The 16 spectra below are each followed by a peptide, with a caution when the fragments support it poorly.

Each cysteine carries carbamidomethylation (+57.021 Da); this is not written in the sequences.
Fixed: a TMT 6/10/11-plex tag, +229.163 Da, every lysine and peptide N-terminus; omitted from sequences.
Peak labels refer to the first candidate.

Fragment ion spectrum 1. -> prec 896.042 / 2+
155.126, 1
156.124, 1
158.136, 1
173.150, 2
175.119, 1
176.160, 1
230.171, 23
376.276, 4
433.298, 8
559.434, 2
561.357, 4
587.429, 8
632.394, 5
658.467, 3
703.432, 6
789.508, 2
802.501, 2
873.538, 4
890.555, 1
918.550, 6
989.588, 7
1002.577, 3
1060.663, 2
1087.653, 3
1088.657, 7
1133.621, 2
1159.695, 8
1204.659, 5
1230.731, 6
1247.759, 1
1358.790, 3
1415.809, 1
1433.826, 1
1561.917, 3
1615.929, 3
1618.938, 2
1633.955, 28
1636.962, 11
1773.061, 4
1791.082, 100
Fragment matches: y1+ 376.276 | y2+ 433.298 | y3+ 561.357 | y4+ 632.394 | y5+ 703.432 | y6+ 802.501 | y7+ 873.538 | y8+ 1002.577 | y9+ 1133.621 | y10+ 1204.659 | b1+ 587.429 | b2+ 658.467 | b3+ 789.508 | b4+ 918.550 | b5+ 989.588 | b6+ 1088.657 | b7+ 1159.695 | b8+ 1230.731 | b9+ 1358.790 | b10+ 1415.809 | a1+ 559.434 | a4+ 890.555 | a6+ 1060.663 | prec+ 1791.082 | tag ion 230.171
Top hit: KAMEAVAAQGK (0.99)

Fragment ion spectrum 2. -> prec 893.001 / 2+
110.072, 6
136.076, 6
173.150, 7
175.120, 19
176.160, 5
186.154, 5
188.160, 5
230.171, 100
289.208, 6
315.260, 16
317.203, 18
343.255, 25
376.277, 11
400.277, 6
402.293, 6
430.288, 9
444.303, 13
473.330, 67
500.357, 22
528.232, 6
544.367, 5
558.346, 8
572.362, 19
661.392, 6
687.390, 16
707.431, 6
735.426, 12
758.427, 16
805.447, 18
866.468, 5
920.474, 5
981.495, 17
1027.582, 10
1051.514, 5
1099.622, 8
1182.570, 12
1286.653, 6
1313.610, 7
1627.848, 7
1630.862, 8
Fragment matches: y1+ 175.120 | y4+ 500.357 | y9+ 1027.582 | b1+ 317.203 | b2+ 430.288 | b3+ 558.346 | b4+ 687.390 | b5+ 758.427 | a1+ 289.208 | a2+ 402.293 | int PVSED 528.232 | tag ion 230.171
Top hit: SIQEAPVSEDLVIR (0.99)

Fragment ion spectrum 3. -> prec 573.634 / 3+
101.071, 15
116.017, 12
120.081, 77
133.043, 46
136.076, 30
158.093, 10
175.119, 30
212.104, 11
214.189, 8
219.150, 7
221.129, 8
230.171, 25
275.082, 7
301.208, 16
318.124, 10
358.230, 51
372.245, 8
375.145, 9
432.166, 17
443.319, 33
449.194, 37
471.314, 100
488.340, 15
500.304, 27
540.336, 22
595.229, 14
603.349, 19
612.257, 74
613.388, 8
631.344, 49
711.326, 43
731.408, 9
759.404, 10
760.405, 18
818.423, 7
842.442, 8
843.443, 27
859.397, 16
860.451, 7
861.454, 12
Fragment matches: y1+ 175.119 | y8+ 818.423 | b1+ 301.208 | b2+ 372.245 | b3+ 500.304 | b4+ 613.388 | y1-NH3+ 158.093 | immonium Q 101.071 | immonium C(cam) 133.043 | tag ion 230.171
Top hit: AAQLCGAGMAAVVDR (0.90)

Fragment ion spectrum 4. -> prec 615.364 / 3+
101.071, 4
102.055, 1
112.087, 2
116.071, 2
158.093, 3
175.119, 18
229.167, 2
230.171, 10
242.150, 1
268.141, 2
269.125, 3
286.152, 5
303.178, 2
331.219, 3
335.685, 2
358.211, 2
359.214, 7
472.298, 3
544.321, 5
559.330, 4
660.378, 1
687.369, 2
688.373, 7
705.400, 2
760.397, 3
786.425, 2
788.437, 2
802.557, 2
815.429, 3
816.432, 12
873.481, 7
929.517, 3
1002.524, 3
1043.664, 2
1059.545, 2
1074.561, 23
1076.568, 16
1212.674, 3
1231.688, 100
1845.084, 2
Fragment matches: y1+ 175.119 | b6+ 1043.664 | y1-NH3+ 158.093 | immonium R-NH3 112.087 | tag ion 230.171
Top hit: KGSVVNVNPTNTR (0.60)

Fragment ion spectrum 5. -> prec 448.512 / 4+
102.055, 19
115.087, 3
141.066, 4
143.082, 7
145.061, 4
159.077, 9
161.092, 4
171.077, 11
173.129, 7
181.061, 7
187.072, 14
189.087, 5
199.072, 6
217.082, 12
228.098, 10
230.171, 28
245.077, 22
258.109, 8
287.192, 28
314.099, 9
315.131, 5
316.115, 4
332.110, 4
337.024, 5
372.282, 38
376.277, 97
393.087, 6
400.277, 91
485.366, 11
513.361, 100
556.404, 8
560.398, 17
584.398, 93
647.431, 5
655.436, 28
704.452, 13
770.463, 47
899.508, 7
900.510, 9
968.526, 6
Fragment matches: y1+ 376.277 | y3+ 560.398 | y4+ 647.431 | y5+ 704.452 | b1+ 287.192 | b2+ 400.277 | b3+ 513.361 | b4+ 584.398 | b5+ 655.436 | b6+ 770.463 | b7+ 899.508 | b8-H2O+ 968.526 | a2+ 372.282 | a3+ 485.366 | a4+ 556.404 | int AA-CO 115.087 | int TG-H2O 141.066 | int AA 143.082 | int GS 145.061 | int TG 159.077 | int ST-CO 161.092 | int ST-H2O 171.077 | int AD 187.072 | int ST 189.087 | int ES-H2O 199.072 | int ES 217.082 | int DE 245.077 | int AAD 258.109 | int DES-H2O 314.099 | int ADE 316.115 | int DES 332.110 | immonium E 102.055 | tag ion 230.171
Top hit: GILAADESTGSIAK (0.99)

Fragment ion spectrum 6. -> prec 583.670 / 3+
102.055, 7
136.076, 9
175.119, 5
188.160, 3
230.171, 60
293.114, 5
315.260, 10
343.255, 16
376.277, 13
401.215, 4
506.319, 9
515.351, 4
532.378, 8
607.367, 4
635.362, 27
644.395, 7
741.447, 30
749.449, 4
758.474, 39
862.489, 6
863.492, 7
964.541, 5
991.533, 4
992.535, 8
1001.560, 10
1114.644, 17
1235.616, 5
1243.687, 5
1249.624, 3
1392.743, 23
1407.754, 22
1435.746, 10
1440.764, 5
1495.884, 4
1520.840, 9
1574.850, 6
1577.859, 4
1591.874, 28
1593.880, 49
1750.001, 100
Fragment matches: y1+ 376.277 | y2+ 532.378 | y4+ 758.474 | y7+ 1001.560 | y8+ 1114.644 | y9+ 1243.687 | b1+ 343.255 | b2+ 506.319 | b3+ 635.362 | b6+ 862.489 | b7+ 991.533 | y2-NH3+ 515.351 | y3-NH3+ 644.395 | y4-NH3+ 741.447 | a1+ 315.260 | a3+ 607.367 | immonium E 102.055 | immonium Y 136.076 | tag ion 230.171
Top hit: LYELGGEPERK (0.99)

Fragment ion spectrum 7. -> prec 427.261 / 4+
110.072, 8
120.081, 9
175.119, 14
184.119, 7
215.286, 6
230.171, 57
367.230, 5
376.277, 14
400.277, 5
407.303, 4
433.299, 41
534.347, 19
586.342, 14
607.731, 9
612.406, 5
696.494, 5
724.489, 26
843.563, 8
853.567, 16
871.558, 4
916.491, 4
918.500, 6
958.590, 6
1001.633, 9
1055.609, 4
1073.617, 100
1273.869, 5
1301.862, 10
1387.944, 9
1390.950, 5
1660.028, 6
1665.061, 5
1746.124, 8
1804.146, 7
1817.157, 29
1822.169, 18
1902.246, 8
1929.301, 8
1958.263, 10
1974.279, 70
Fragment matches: y1+ 376.277 | y2+ 433.299 | y3+ 534.347 | b1+ 367.230 | b1++ 184.119 | b2+ 724.489 | b3+ 871.558 | b4+ 958.590 | b5+ 1073.617 | b5-H2O+ 1055.609 | a2+ 696.494 | a3+ 843.563 | immonium H 110.072 | immonium F 120.081 | tag ion 230.171
Top hit: HKFSDVTGK (0.99)

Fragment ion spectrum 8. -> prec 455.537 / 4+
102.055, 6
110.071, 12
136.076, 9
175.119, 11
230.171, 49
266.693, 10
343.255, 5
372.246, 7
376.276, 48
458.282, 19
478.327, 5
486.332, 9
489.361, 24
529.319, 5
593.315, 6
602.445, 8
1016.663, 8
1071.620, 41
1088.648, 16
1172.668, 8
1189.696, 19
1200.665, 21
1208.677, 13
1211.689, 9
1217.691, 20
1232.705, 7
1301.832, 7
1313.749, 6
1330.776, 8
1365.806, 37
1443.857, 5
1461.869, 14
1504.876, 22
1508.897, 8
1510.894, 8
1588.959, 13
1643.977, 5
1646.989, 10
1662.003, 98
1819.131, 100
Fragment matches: y1+ 376.276 | y2+ 489.361 | y3+ 602.445 | y8+ 1232.705 | b5+ 1088.648 | b6+ 1217.691 | b7+ 1330.776 | b8+ 1443.857 | b5-NH3+ 1071.620 | b6-NH3+ 1200.665 | b7-NH3+ 1313.749 | a6+ 1189.696 | prec+ 1819.131 | immonium E 102.055 | tag ion 230.171
Top hit: KTERDELLK (0.99)

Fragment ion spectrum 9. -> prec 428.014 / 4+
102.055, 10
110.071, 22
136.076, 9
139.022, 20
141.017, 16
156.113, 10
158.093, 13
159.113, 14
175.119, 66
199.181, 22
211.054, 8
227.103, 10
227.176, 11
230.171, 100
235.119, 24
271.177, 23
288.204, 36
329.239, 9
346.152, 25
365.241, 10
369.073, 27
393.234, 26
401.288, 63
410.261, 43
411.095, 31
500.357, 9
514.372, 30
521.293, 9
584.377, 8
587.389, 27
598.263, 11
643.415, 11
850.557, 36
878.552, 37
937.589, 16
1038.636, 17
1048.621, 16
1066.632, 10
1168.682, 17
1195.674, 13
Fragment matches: y1+ 175.119 | y2+ 288.204 | y3+ 401.288 | y4+ 514.372 | y5+ 643.415 | b1+ 393.234 | b2+ 521.293 | b3+ 878.552 | b5+ 1066.632 | b6+ 1195.674 | y1-NH3+ 158.093 | y2-NH3+ 271.177 | b5-H2O+ 1048.621 | a1+ 365.241 | a3+ 850.557 | a5+ 1038.636 | int LL-CO 199.181 | int LL 227.176 | immonium E 102.055 | immonium Y 136.076 | tag ion 230.171
Top hit: YQKSTELLIR (0.99)

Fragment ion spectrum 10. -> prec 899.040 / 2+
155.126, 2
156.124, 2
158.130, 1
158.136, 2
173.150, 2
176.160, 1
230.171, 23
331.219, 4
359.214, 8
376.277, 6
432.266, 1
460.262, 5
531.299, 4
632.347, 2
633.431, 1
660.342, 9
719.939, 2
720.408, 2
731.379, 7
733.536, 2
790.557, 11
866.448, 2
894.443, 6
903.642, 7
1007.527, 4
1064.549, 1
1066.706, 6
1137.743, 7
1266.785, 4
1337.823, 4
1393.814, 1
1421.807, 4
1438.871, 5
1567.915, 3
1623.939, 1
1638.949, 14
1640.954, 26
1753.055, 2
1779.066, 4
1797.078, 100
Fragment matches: y1+ 376.277 | y2+ 733.536 | y3+ 790.557 | y4+ 903.642 | y5+ 1066.706 | y6+ 1137.743 | y7+ 1266.785 | y8+ 1337.823 | y9+ 1438.871 | y9++ 719.939 | b1+ 359.214 | b2+ 460.262 | b3+ 531.299 | b4+ 660.342 | b5+ 731.379 | b6+ 894.443 | b7+ 1007.527 | b8+ 1064.549 | b9+ 1421.807 | a1+ 331.219 | a2+ 432.266 | a4+ 632.347 | a6+ 866.448 | a9+ 1393.814 | prec+ 1797.078 | tag ion 230.171
Top hit: ETAEAYLGKK (0.99)

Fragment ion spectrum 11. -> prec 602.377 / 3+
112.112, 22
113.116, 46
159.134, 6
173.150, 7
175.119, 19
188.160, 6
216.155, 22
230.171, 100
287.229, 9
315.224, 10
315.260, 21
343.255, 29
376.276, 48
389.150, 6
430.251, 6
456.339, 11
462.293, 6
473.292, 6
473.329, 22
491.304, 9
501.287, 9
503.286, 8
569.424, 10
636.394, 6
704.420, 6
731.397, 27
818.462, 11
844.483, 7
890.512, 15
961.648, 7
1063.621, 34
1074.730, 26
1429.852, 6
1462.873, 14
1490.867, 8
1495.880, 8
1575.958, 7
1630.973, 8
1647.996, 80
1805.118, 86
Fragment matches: y1+ 376.276 | y2+ 491.304 | y4+ 961.648 | y5+ 1074.730 | y8+ 1462.873 | b1+ 343.255 | b2+ 503.286 | b4+ 731.397 | b5+ 844.483 | b8+ 1429.852 | y2-H2O+ 473.292 | a1+ 315.260 | prec+ 1805.118 | int CLD 389.150 | tag ion 230.171
Top hit: ICLDILKDK (0.99)

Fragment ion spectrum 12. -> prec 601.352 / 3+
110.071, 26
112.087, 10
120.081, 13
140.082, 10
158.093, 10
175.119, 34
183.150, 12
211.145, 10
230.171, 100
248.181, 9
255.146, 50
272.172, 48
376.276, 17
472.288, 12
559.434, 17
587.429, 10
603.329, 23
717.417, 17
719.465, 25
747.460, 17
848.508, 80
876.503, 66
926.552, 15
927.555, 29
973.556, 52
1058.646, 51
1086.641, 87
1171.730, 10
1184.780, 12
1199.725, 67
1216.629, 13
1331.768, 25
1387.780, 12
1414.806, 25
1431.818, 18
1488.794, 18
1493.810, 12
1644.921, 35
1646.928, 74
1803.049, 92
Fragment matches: y1+ 175.119 | y2+ 272.172 | y4+ 472.288 | y5+ 603.329 | y8+ 926.552 | b1+ 587.429 | b2+ 747.460 | b3+ 876.503 | b4+ 973.556 | b5+ 1086.641 | b6+ 1199.725 | b8+ 1431.818 | y1-NH3+ 158.093 | y2-NH3+ 255.146 | a1+ 559.434 | a2+ 719.465 | a3+ 848.508 | a5+ 1058.646 | a6+ 1171.730 | int PI-CO 183.150 | int PI 211.145 | immonium R-NH3 112.087 | tag ion 230.171
Top hit: KCEPIIMTVPR (0.99)

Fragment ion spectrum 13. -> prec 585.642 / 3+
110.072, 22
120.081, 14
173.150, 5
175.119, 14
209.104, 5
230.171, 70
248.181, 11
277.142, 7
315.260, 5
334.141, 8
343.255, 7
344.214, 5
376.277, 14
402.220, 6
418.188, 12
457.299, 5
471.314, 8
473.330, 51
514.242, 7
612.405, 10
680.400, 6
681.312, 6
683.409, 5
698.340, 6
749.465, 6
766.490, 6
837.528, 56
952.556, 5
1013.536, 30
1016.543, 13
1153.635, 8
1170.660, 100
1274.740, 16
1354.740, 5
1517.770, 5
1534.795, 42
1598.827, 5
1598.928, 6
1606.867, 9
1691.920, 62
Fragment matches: y1+ 175.119 | b1+ 343.255 | b2+ 471.314 | y3-CH4SO+ 418.188 | a1+ 315.260 | tag ion 230.171
Top hit: LQAQMKDCM[Oxidation]R (0.50) or LQAQM[Oxidation]KDCMR (0.35)
The peaks do not settle the modification site.

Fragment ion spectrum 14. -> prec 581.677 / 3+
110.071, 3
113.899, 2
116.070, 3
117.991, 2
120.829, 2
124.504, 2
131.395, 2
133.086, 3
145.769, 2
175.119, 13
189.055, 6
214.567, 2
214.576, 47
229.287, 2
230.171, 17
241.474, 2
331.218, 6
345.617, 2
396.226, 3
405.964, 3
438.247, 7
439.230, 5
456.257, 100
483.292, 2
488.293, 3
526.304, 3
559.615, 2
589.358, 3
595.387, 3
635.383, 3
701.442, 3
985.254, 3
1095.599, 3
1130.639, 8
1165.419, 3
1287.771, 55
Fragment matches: y1+ 175.119 | y4+ 456.257 | b1+ 331.218 | b5+ 701.442 | b8+ 1287.771 | y4-H2O+ 438.247 | y4-NH3+ 439.230 | b8-H2O++ 635.383 | tag ion 230.171
Top hit: TVASIKNDPPSR (0.90)

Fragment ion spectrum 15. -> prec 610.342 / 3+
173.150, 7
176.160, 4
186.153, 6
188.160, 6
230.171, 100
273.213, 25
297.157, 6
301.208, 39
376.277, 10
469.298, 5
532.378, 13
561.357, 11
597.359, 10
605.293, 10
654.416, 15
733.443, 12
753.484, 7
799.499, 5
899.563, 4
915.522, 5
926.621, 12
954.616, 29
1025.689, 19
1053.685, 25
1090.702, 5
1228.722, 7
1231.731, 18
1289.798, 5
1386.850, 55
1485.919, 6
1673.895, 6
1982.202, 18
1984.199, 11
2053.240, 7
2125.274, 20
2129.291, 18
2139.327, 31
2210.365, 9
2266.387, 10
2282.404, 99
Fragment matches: y2+ 532.378 | y6+ 915.522 | b3+ 605.293 | tag ion 230.171
Top hit: CSQPLVGPNDKR (0.90)

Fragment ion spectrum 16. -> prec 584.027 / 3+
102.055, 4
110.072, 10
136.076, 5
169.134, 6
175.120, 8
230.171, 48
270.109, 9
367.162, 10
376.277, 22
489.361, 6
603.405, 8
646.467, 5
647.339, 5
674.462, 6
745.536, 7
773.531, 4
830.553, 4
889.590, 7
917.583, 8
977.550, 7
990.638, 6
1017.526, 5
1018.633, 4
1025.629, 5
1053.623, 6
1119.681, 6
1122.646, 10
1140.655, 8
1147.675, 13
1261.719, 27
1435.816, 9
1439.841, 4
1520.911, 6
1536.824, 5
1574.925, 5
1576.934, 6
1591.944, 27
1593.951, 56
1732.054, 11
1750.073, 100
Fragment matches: y1+ 376.277 | y2+ 489.361 | y3+ 603.405 | y7+ 977.550 | b2+ 674.462 | b3+ 773.531 | b4+ 830.553 | b5+ 917.583 | b6+ 1018.633 | b7+ 1147.675 | b8+ 1261.719 | a2+ 646.467 | a3+ 745.536 | a5+ 889.590 | a6+ 990.638 | a7+ 1119.681 | prec+ 1750.073 | immonium E 102.055 | tag ion 230.171
Top hit: SKVGSTENIK (0.99)

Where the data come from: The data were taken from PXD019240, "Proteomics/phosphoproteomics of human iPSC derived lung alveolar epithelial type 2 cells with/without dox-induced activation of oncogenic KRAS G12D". Origin (species): Homo sapiens. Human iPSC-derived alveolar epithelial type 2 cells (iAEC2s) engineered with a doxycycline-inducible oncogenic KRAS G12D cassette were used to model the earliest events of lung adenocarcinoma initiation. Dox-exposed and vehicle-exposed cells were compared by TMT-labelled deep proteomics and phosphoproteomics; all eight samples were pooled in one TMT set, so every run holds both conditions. Digestion: trypsin. Mass spectrometer: Q Exactive HF-X. Fragments with a clear isotope pattern were recalculated as singly charged ions.